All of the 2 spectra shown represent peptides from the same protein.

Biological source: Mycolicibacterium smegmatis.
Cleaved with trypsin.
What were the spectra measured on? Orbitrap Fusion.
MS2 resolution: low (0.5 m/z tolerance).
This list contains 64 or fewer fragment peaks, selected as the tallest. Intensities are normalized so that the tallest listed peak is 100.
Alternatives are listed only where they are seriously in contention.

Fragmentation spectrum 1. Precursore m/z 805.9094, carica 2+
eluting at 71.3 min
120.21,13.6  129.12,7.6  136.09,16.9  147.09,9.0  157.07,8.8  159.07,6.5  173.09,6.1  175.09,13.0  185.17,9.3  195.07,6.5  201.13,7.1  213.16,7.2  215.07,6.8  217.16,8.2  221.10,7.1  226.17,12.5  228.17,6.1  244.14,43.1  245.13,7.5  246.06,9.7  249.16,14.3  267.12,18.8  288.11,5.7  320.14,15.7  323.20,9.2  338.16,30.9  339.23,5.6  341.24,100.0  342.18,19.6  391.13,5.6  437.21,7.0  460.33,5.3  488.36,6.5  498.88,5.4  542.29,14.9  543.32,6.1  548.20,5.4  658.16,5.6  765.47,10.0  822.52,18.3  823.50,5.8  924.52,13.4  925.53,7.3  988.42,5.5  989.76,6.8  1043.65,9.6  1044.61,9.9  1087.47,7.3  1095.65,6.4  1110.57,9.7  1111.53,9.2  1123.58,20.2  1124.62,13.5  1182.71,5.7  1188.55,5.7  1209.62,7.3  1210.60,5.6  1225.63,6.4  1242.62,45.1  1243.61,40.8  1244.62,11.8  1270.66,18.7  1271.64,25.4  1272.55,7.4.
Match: RFNEAFGPFGFPPK
Confidence: firm, 99%
Also possible: none
Assignments: 147.09 y1 +K; 244.14 y2 +P; 341.24 y3 +P; 488.36 y4 +F; 765.47 b6; 822.52 b7 +G; 1123.58 b10 +PFG; 1270.66 b11 +F; 226.17 y2-H2O; 323.20 y3-H2O; 1095.65 a10; 1242.62 a11; 120.21 Imm-F; 823.50 b7+i; 1124.62 b10+i

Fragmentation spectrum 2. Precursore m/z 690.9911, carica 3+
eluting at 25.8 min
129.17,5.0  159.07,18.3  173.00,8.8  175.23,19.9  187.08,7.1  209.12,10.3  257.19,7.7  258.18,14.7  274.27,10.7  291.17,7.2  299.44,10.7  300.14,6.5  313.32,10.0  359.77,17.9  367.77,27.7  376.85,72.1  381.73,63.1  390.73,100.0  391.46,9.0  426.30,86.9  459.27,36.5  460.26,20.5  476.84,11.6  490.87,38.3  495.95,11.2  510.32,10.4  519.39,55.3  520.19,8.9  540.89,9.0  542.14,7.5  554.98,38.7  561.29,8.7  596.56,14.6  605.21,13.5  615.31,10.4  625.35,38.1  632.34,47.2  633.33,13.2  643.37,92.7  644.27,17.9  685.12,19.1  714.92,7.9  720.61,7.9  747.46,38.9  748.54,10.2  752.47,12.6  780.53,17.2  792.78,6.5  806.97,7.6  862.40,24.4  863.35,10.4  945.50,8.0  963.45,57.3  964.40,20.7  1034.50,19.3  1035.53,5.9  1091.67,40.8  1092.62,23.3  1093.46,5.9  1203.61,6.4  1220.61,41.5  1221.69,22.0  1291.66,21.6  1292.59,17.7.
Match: SRTNPSHAEGATDDATWVR
Confidence: firm, 99%
Also possible: none
Assignments: 175.23 y1 +R; 274.27 y2 +V; 460.26 y3 +W; 561.29 y4 +T; 632.34 y5 +A; 747.46 y6 +D; 862.40 y7 +D; 963.45 y8 +T; 1034.50 y9 +A; 1091.67 y10 +G; 1220.61 y11 +E; 1291.66 y12 +A; 714.92 y13^2 +H; 459.27 b4; 643.37 b6 +PS; 780.53 b7 +H; 390.73 b7^2; 426.30 b8^2 +A; 490.87 b9^2 +E; 519.39 b10^2 +G; 554.98 b11^2 +A; 605.21 b12^2 +T; 720.61 b14^2 +DD; 257.19 y2-NH3; 945.50 y8-H2O; 1203.61 y11-NH3; 625.35 b6-H2O; 510.32 b10-H2O^2; 596.56 b12-H2O^2; 752.47 a7; 615.31 y5-NH3 or a6; 685.12 parent-H2O^3; 159.07 Imm-W; 633.33 y5+i; 644.27 b6+i; 748.54 y6+i; 863.35 y7+i; 964.40 y8+i; 1035.53 y9+i; 1092.62 y10+i; 1221.69 y11+i; 1292.59 y12+i

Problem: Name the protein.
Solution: Long-chain-fatty-acid--AMP ligase FadD32 (fadD32, A0R618).

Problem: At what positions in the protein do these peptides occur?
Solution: RFNEAFGPFGFPPK (324-337), SRTNPSHAEGATDDATWVR (448-466).

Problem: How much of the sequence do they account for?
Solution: 5% coverage, from 33 of 630 residues.